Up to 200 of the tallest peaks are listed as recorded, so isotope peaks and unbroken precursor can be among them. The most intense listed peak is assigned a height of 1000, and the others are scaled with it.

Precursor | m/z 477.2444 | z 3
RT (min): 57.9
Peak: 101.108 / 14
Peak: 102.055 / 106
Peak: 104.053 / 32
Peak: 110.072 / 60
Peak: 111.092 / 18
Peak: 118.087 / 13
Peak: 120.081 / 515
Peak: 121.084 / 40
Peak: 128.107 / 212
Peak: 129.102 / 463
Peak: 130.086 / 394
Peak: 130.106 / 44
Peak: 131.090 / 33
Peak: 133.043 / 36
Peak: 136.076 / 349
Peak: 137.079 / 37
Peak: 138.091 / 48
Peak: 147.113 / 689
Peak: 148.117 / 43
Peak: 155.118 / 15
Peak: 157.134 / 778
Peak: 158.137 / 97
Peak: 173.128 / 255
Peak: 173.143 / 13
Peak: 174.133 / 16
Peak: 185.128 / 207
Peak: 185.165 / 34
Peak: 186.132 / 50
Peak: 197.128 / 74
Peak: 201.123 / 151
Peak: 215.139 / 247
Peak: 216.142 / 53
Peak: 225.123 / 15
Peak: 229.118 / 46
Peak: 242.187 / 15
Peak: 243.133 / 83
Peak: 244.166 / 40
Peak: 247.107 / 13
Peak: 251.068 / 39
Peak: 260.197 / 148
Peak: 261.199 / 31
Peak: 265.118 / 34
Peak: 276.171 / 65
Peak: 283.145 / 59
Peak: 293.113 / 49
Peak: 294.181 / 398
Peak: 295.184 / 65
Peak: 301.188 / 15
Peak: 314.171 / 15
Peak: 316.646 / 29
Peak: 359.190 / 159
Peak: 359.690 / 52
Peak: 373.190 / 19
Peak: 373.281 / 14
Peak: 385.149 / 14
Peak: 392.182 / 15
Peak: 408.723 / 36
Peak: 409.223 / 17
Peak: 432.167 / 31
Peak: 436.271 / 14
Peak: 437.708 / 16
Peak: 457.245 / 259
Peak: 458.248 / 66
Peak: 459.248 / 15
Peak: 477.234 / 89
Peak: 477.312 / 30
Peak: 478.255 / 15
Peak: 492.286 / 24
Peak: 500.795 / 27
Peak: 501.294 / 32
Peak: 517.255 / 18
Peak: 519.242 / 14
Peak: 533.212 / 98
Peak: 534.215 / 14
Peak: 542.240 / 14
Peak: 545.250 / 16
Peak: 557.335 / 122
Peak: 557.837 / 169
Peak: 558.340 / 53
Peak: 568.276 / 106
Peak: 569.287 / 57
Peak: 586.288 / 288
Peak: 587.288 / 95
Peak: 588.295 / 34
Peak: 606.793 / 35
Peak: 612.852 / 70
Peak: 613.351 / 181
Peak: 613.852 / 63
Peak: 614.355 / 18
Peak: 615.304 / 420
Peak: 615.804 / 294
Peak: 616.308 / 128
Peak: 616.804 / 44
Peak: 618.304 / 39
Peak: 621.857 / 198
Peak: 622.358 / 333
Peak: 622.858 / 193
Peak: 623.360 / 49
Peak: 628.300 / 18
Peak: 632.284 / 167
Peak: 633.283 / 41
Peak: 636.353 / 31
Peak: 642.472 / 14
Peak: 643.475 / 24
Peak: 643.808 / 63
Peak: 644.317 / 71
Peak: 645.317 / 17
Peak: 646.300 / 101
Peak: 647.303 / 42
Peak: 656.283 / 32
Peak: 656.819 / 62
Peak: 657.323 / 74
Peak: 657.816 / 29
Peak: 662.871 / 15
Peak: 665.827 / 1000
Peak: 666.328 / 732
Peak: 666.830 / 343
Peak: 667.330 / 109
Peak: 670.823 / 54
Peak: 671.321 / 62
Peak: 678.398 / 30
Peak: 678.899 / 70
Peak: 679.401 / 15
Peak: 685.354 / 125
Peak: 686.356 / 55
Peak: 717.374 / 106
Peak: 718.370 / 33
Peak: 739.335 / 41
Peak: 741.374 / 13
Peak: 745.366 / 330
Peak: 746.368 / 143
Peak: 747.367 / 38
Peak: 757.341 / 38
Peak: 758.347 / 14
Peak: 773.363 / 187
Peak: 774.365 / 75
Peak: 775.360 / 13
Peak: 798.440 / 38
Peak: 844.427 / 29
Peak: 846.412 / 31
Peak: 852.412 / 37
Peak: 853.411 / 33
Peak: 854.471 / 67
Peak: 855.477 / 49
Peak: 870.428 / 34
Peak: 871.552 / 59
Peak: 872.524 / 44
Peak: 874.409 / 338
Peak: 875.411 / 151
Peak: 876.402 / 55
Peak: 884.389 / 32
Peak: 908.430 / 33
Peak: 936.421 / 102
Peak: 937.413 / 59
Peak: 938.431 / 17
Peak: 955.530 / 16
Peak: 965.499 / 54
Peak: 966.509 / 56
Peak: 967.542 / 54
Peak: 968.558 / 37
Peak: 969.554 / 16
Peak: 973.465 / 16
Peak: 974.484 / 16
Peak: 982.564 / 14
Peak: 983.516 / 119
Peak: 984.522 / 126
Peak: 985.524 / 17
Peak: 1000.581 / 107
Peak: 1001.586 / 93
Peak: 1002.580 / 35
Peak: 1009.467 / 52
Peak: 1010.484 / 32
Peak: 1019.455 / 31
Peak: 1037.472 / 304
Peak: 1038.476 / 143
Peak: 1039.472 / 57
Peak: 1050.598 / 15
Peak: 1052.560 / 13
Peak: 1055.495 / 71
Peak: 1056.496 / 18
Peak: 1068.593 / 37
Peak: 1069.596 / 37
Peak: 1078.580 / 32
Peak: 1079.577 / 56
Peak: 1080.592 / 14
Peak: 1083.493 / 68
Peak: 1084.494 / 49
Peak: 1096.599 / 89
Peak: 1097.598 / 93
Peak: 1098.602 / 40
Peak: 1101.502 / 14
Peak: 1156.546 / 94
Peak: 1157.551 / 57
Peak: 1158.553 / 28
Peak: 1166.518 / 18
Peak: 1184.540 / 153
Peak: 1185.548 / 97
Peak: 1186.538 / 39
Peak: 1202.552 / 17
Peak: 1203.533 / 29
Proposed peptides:
1. VTC[Carbamidomethyl]RDLVEYFK (99%)
Bonds covered: 9 of 10 | Protein: Atlastin-2 (ATL2, Q8NHH9) | Location: 347-357 | Species: Homo sapiens | Precursor neutral mass: 1428.711 Da
Peak annotations: 101.108 immonium K, 102.055 immonium E, 120.081 immonium F, 121.084 immonium F+i, 129.102 y1-H2O, 130.086 y1-NH3, 130.106 y1-H2O+i, 131.090 y1-NH3+i, 133.043 immonium C(cam), 136.076 immonium Y, 137.079 immonium Y+i, 147.113 y1, 148.117 y1+i, 173.128 a2, 174.133 a2+i, 201.123 b2, 229.118 internal DL, 265.118 internal EY-CO, 276.171 y2-H2O, 293.113 internal EY, 294.181 y2, 295.184 y2+i, 316.646 b5²⁺, 373.190 b6²⁺, 392.182 internal VEY, 432.167 internal C[Carbamidomethyl]RD, 457.245 y3, 458.248 y3+i, 459.248 y3+2i, 517.255 b4, 533.212 internal TC[Carbamidomethyl]RD, 534.215 internal TC[Carbamidomethyl]RD+i, 545.250 internal C[Carbamidomethyl]RDL, 568.276 y4-H2O, 586.288 y4, 587.288 y4+i, 588.295 y4+2i, 606.793 y9-NH3²⁺, 615.304 y9²⁺, 615.804 y9²⁺+i, 616.308 y9²⁺+2i, 616.804 y9²⁺+3i, 632.284 b5, 633.283 b5+i, 656.819 y10-H2O²⁺, 657.323 y10-H2O²⁺+i, 665.827 y10²⁺, 666.328 y10²⁺+i, 666.830 y10²⁺+2i, 667.330 y10²⁺+3i, 685.354 y5, 686.356 y5+i, 717.374 a6, 718.370 a6+i, 745.366 b6, 746.368 b6+i, 747.367 b6+2i, 798.440 y6, 844.427 b7

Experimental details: The sample was obtained from Homo sapiens. Sample details: strain: U2OS; treatment: untreated; time: 0 h; extract: His10-SUMO-2 conjugate purification (denaturing). Digestion enzyme: trypsin. The data were collected using HCD fragmentation.